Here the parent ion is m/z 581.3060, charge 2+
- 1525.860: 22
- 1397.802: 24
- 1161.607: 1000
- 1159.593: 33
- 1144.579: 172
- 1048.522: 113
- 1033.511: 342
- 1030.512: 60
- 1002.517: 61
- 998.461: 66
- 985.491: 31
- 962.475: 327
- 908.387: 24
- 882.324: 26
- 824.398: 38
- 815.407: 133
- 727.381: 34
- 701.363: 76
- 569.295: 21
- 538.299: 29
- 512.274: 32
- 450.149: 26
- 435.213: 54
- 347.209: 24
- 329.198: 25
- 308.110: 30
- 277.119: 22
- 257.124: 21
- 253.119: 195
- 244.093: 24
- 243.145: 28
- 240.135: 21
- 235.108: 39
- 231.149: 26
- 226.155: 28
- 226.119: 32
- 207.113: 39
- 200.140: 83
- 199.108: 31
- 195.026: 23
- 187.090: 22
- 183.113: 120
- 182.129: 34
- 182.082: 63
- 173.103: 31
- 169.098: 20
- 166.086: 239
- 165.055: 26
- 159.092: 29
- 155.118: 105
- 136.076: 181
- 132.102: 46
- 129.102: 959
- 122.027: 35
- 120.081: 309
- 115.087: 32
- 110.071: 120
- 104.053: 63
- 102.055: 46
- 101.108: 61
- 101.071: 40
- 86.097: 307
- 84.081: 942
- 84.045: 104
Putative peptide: KAFNYRSYL (99%)
Modified residues: none
Formula: C55H80N14O14
Calculated monoisotopic mass: 1160.5978 Da
Error: -0.3 ppm
Share of listed intensity explained: 56%
Residues whose order the peaks leave open: R6-Y8
Fragment assignments:
- 1525.860: 22 "unassigned"
- 1397.802: 24 "unassigned"
- 1161.607: 1000 "p"
- 1159.593: 33 "unassigned"
- 1144.579: 172 "unassigned"
- 1048.522: 113 "unassigned"
- 1033.511: 342 "y8"
- 1030.512: 60 "b8"
- 1002.517: 61 "a8"
- 998.461: 66 "unassigned"
- 985.491: 31 "unassigned"
- 962.475: 327 "y7"
- 908.387: 24 "unassigned"
- 882.324: 26 "unassigned"
- 824.398: 38 "unassigned"
- 815.407: 133 "y6"
- 727.381: 34 "unassigned"
- 701.363: 76 "y5"
- 569.295: 21 "unassigned"
- 538.299: 29 "y4"
- 512.274: 32 "unassigned"
- 450.149: 26 "unassigned"
- 435.213: 54 "unassigned"
- 347.209: 24 "b3"
- 329.198: 25 "b3-H2O"
- 308.110: 30 "unassigned"
- 277.119: 22 "unassigned"
- 257.124: 21 "unassigned"
- 253.119: 195 "unassigned"
- 244.093: 24 "unassigned"
- 243.145: 28 "unassigned"
- 240.135: 21 "unassigned"
- 235.108: 39 "unassigned"
- 231.149: 26 "unassigned"
- 226.155: 28 "unassigned"
- 226.119: 32 "unassigned"
- 207.113: 39 "unassigned"
- 200.140: 83 "b2"
- 199.108: 31 "unassigned"
- 195.026: 23 "unassigned"
- 187.090: 22 "unassigned"
- 183.113: 120 "b2-NH3"
- 182.129: 34 "b2-H2O"
- 182.082: 63 "unassigned"
- 173.103: 31 "unassigned"
- 169.098: 20 "unassigned"
- 166.086: 239 "unassigned"
- 165.055: 26 "unassigned"
- 159.092: 29 "unassigned"
- 155.118: 105 "unassigned"
- 136.076: 181 "Y immonium"
- 132.102: 46 "y1"
- 129.102: 959 "unassigned"
- 122.027: 35 "unassigned"
- 120.081: 309 "F immonium"
- 115.087: 32 "unassigned"
- 110.071: 120 "unassigned"
- 104.053: 63 "unassigned"
- 102.055: 46 "unassigned"
- 101.108: 61 "a1"
- 101.071: 40 "unassigned"
- 86.097: 307 "L/I immonium"
- 84.081: 942 "K-NH3 immonium"
- 84.045: 104 "unassigned"

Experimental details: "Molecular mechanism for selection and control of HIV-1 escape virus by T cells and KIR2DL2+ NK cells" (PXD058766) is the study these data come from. Species listed for the study: Homo sapiens and Human immunodeficiency virus 1. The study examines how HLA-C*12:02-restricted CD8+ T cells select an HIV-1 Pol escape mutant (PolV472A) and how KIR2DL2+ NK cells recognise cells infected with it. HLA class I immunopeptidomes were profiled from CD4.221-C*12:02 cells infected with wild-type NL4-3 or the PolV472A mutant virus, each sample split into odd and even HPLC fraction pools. Recorded for this sample: strain: CD4.221-C*12:02; material: B lymphoblastoid cells; treatment: HIV-1 NL4-3 PolV472A infection; genotype: virus Pol V472A mutant; time: 3 days post infection; extract: HLA class I peptides (W6/32 immunoprecipitation); fraction: even fraction pool. The spectra come from peptides that were not subjected to protease digestion. Mass spectrometer used: Q Exactive HF.